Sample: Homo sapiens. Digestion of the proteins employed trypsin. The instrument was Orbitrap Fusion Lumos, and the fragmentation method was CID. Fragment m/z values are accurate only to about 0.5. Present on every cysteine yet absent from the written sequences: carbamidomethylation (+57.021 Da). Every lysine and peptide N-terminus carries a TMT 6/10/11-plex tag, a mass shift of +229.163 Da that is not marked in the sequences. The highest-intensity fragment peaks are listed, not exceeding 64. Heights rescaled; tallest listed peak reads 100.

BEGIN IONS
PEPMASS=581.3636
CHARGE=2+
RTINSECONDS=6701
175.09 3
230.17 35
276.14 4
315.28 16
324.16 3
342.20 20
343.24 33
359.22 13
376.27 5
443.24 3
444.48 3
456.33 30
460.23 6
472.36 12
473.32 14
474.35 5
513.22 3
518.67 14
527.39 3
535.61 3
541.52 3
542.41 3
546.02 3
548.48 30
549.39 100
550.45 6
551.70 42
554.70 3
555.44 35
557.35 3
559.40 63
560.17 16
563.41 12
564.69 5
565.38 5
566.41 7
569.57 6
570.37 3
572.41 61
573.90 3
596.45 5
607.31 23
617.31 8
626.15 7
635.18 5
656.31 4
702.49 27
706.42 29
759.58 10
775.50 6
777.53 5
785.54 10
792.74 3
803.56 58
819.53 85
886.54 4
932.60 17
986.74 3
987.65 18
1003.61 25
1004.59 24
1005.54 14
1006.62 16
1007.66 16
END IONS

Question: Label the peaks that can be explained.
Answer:
- 175.09: y1+
- 315.28: a1+
- 342.20: y3-NH3+
- 343.24: b1+
- 359.22: y3+
- 443.24: y4-NH3+
- 456.33: b2+
- 460.23: y4+
- 527.39: a3+
- 555.44: b3+
- 572.41: precursor-H2O++
- 607.31: y5+
- 702.49: b4+
- 706.42: y6+
- 785.54: b5-H2O+
- 803.56: b5+
- 819.53: y7+
- 987.65: b7+

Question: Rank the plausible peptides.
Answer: ILVFTPSR
Est. probability: 0.99
Other possibilities: none